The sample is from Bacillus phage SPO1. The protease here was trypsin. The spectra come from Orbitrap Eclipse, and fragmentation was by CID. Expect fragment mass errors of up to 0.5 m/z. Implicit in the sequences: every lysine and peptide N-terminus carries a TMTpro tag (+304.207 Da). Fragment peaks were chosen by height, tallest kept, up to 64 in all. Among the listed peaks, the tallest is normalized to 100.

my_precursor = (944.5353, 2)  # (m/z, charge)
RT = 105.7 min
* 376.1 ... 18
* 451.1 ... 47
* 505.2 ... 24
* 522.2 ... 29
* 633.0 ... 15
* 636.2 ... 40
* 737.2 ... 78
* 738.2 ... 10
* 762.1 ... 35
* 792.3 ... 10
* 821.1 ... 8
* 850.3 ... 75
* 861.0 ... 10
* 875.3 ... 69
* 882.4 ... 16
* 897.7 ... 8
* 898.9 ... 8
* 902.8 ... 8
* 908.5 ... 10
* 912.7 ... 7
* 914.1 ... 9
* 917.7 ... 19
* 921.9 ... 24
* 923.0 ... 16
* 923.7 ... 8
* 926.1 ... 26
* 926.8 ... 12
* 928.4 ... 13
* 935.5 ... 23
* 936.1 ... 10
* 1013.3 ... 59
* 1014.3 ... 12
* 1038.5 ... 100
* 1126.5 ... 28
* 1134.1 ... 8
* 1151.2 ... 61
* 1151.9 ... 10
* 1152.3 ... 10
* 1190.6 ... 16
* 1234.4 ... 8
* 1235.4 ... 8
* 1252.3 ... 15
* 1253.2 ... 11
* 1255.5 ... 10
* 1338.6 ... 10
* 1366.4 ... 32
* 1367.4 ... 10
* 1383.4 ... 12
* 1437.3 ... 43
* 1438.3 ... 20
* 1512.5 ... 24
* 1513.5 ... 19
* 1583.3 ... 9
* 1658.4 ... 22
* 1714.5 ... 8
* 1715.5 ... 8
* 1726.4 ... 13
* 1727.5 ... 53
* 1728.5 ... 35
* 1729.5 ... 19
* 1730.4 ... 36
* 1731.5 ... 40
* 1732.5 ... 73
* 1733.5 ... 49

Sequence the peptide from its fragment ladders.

The precursor ion (m/z 944.5353, charge 2+) has a neutral mass of 1887.056 Da.

y series | from C-terminus | start H2O + H+ (19.018):
y1 451.1: +432.1 = K(+304.21)
y2 522.2: +71.1 = A
y3 636.2: +114.0 = N
y4 737.2: +101.0 = T
y5 850.3: +113.1 = L/I
y6 1013.3: +163.0 = Y
y7 1126.5: +113.2 = L/I
y8 1255.5: +129.0 = E
y9 1383.4: +127.9 = Q
y10 1512.5: +129.1 = E
Last y ion to whole peptide (MH+): 375.6 = A with the terminal +304.21

Here is the b series, read from the N-terminus and starting from a proton (1.007):
b1 376.1: +375.1 = A with the terminal +304.21
b2 505.2: +129.1 = E
b3 633.0: +127.8 = Q
b4 762.1: +129.1 = E
b5 875.3: +113.2 = L/I
b6 1038.5: +163.2 = Y
b7 1151.2: +112.7 = L/I
b8 1252.3: +101.1 = T
b9 1366.4: +114.1 = N
Interval from the last b ion to the full peptide (MH+ less H2O): 503.7 = a gap that could be A + K(+304.21)

The assignment is AEQELYLTNAK, and calculation gives its mass as 1887.060 Da. Note that the steps do not separate L from I.

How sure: 0.99
Fragment assignments:
| m/z | ion |
|---|---|
| 451.1 | y1 +K |
| 522.2 | y2 +A |
| 636.2 | y3 +N |
| 737.2 | y4 +T |
| 850.3 | y5 +L |
| 1013.3 | y6 +Y |
| 1126.5 | y7 +L |
| 1255.5 | y8 +E |
| 1383.4 | y9 +Q |
| 1512.5 | y10 +E |
| 376.1 | b1 +A |
| 505.2 | b2 +E |
| 633.0 | b3 +Q |
| 762.1 | b4 +E |
| 875.3 | b5 +L |
| 1038.5 | b6 +Y |
| 1151.2 | b7 +L |
| 1252.3 | b8 +T |
| 1366.4 | b9 +N |
| 1234.4 | b8-H2O |
| 1235.4 | b8-NH3 |
| 935.5 | parent-H2O++ |
| 738.2 | y4 isotope |
| 1014.3 | y6 isotope |
| 1253.2 | b8 isotope |
| 1367.4 | b9 isotope |
| 1513.5 | y10 isotope |